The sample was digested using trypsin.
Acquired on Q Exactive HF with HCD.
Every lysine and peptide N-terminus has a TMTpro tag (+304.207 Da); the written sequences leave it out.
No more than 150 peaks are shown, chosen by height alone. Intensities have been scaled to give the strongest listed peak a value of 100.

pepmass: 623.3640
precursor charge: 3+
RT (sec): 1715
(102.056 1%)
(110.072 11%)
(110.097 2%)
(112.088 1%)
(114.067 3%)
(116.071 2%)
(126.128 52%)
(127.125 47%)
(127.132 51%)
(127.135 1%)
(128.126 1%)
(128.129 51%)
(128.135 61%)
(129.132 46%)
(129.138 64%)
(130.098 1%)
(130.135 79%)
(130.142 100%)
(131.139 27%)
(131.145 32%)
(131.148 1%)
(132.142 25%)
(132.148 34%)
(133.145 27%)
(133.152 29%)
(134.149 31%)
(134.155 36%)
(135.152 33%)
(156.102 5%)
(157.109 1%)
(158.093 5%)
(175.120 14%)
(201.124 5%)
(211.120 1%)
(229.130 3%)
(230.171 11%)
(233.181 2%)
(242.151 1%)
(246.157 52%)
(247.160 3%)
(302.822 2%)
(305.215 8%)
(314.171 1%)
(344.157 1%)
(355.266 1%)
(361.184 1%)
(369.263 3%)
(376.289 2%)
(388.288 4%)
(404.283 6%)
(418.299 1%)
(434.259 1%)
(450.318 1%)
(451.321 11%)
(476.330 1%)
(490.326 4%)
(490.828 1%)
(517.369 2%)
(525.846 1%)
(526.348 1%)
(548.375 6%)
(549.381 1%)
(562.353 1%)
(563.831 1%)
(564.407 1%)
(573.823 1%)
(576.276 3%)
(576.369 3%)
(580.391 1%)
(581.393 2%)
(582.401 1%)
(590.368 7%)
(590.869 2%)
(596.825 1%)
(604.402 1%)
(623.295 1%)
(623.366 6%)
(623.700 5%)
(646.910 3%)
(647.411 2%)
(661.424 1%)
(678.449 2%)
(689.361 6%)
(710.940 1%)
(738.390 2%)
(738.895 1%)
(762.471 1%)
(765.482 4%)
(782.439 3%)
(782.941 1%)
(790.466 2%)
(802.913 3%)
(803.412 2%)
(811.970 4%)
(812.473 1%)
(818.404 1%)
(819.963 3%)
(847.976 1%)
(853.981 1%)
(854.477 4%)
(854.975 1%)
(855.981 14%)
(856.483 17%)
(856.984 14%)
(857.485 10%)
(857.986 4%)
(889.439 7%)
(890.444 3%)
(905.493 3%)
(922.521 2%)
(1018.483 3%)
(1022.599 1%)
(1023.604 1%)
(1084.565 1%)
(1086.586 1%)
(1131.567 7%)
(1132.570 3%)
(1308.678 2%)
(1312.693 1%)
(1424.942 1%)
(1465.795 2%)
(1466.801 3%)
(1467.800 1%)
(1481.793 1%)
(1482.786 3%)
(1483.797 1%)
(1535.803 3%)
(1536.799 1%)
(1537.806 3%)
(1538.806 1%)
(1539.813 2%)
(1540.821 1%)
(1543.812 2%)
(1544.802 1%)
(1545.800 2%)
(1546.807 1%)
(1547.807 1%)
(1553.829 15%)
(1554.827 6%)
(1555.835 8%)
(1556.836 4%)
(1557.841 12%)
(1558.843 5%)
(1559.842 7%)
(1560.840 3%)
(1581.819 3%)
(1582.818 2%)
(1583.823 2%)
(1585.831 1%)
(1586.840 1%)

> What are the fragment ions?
{"102.056": "Imm-E", "112.088": "Imm-R-NH3", "126.128": "reporter ion", "127.125": "reporter ion", "127.132": "reporter ion", "127.135": "reporter ion", "128.126": "reporter ion", "128.129": "reporter ion", "128.135": "reporter ion", "129.132": "reporter ion", "129.138": "reporter ion", "130.135": "reporter ion", "130.142": "reporter ion", "131.139": "reporter ion", "131.145": "reporter ion", "131.148": "reporter ion", "132.142": "reporter ion", "132.148": "reporter ion", "133.145": "reporter ion", "133.152": "reporter ion", "134.149": "reporter ion", "134.155": "reporter ion", "135.152": "reporter ion", "157.109": "y1-H2O", "158.093": "y1-NH3", "175.120": "y1", "229.130": "y2-NH3", "246.157": "y2", "247.160": "y2 M+1", "305.215": "whole tag", "314.171": "internal LEA", "344.157": "y3-NH3", "361.184": "y3", "369.263": "b1^2", "490.326": "b3^2", "490.828": "b3^2 M+1", "525.846": "b4^2", "526.348": "b4^2 M+1", "576.276": "y5", "590.368": "b5^2", "590.869": "b5^2 M+1", "623.366": "p^3", "623.700": "p^3 M+1", "646.910": "b6^2", "647.411": "b6^2 M+1", "689.361": "y6", "710.940": "b7^2", "811.970": "b9^2", "812.473": "b9^2 M+1", "818.404": "y7", "889.439": "y8", "890.444": "y8 M+1", "1018.483": "y9", "1131.567": "y10", "1132.570": "y10 M+1"}

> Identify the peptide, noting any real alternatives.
{"KLEAELQSDAR": 0.99}